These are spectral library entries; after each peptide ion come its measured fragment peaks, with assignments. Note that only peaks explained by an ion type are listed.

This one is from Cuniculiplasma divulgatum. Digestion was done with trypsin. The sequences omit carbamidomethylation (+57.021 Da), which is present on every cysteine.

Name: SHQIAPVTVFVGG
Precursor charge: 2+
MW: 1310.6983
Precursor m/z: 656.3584
# Product m/z	abundance	Annotation
1311.706	999	parent
816.436	207	b8-H2O
933.512	168	b9
537.278	162	b5
834.448	136	b8
467.259	110	b9++
1080.582	82	b10
408.722	61	b8-H2O++
466.240	54	b4
417.725	53	b8++
232.127	52	y3
353.154	46	b3
225.096	35	b2
Confidence in the match: near certain